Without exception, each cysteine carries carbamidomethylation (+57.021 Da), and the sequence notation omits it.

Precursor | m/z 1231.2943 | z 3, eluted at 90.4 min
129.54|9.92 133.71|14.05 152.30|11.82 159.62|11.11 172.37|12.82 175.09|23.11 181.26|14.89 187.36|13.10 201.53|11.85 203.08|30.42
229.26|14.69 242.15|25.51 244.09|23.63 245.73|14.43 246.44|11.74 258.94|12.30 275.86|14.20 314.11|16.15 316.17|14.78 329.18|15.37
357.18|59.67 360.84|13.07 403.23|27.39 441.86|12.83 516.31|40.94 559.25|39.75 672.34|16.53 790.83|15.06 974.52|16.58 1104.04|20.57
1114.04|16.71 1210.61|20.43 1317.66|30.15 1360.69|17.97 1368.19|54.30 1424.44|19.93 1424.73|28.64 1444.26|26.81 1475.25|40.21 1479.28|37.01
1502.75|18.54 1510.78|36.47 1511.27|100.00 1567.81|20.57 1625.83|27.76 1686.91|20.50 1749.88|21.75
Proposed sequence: AMLQDIATLTGGTVISEEIGM(ox)ELEKATLEDLGQAK
Confidence: 0.90
Mods: oxidation on M21 | Formula: C157H267N39O58S2 | Mass error: +0.7 ppm | Intensity explained: 53% | Bonds covered: 12 of 34 | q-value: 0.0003
Peak assignments:
175.09: a2
203.08: b2
316.17: b3
329.18: y3-NH3
357.18: internal LQD
403.23: y4
516.31: y5
559.25: b5
672.34: b6
974.52: y9
1104.04: y20++
1317.66: y25++
1368.19: y26++
1424.73: y27++
1475.25: y28++
1510.78: y29++
1511.27: y29++ iso1

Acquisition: Species sampled: Escherichia coli. E. coli K-12 lysate SEC-fractionated, crosslinked with DSS, pooled, reduced/alkylated, LysC/trypsin digested, SCX and hSAX fractionated; nano-RP C18 50 cm LC, Q Exactive HF (or Fusion Lumos), top10 stepped-HCD, precursors z=3-6. The sample: material: Fanconi anaemia monoubiquitin ligase complex; extract: SCX fractionation; fraction: SCX 25 to 28. The protease here was trypsin.